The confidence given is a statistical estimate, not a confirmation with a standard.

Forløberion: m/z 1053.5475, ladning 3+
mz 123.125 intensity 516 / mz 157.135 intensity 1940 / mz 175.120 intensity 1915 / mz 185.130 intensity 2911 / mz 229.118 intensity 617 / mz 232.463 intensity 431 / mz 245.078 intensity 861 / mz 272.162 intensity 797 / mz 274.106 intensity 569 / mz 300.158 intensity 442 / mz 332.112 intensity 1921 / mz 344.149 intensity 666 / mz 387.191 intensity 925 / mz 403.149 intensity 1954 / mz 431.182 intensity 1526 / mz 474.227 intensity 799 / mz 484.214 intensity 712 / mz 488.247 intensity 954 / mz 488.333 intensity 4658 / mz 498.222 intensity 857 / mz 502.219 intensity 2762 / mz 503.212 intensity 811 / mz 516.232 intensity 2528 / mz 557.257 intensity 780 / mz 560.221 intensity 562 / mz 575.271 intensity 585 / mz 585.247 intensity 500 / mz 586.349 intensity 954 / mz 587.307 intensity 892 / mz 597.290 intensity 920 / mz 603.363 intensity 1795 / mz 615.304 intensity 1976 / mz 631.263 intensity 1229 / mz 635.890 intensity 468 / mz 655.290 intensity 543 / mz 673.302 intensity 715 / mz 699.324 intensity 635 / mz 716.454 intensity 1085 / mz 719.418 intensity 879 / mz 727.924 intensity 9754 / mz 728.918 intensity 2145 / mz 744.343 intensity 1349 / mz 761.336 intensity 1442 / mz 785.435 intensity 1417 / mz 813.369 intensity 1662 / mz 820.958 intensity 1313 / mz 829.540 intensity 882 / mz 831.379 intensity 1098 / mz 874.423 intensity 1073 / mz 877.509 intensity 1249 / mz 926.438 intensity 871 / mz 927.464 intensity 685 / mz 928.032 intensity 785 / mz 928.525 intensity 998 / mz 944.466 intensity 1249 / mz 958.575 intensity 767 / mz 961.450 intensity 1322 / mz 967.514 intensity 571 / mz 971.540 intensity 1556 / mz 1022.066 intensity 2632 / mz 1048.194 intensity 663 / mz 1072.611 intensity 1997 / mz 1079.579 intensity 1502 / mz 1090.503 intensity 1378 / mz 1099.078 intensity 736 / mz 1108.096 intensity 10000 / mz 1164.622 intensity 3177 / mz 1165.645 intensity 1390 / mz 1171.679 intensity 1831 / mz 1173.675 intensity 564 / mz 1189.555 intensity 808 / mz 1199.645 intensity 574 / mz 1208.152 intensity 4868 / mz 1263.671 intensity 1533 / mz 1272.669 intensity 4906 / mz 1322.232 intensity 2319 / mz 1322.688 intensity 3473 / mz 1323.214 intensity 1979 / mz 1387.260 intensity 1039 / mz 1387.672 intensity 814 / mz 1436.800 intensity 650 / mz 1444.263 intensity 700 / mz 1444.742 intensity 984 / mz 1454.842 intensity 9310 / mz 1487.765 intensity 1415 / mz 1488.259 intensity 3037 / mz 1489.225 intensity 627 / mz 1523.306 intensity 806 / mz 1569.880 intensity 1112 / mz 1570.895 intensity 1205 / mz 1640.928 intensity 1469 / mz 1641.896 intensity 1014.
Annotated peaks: 157.135 = a2; 175.120 = y1; 185.130 = b2; 229.118 = internal EV; 245.078 = internal DE; 272.162 = b3; 274.106 = internal ASD; 300.158 = internal LAD; 332.112 = internal SDE; 344.149 = internal DEV; 387.191 = b4; 403.149 = internal ASDE; 431.182 = internal SDEV; 488.333 = y4; 498.222 = b5-H2O; 516.232 = b5; 586.349 = y10++; 587.307 = a6; 597.290 = b6-H2O; 603.363 = y5; 615.304 = b6; 635.890 = y11++; 716.454 = y6; 719.418 = y13-NH3++; 727.924 = y13++; 744.343 = b7; 785.435 = y14++; 813.369 = b8-H2O; 820.958 = y15++; 829.540 = y7; 831.379 = b8; 877.509 = y16++; 928.032 = y17++; 928.525 = y17++ isotope; 944.466 = b9; 958.575 = y8; 971.540 = y18++; 1022.066 = y19++; 1072.611 = y9; 1079.579 = y20++; 1099.078 = y21-H2O++; 1108.096 = y21++; 1164.622 = y22++; 1171.679 = y10; 1199.645 = y23-NH3++; 1208.152 = y23++; 1263.671 = y24-H2O++; 1272.669 = y24++; 1444.263 = y27++; 1454.842 = y13; 1487.765 = y28++; 1488.259 = y28++ isotope; 1569.880 = y14; 1570.895 = y14 isotope; 1640.928 = y15
Putative IDs: {"IASDEVESLGDTSTLADPSVVNELIDGKKR": "99%"}
Modified residues: none | Theoretical neutral mass: 3157.5990 Da | Error: +6.8 ppm | Share of listed intensity explained: 74% | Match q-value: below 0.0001 | From protein: Acetyl-coenzyme A synthetase (acs, A0A4P6HJB5) | Observed mass: 3157.621 Da

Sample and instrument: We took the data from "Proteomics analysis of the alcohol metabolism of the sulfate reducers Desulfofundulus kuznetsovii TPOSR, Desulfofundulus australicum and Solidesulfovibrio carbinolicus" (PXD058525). Cleaved with trypsin. Peptides were fragmented with HCD and the spectra were recorded on Orbitrap Exploris 480.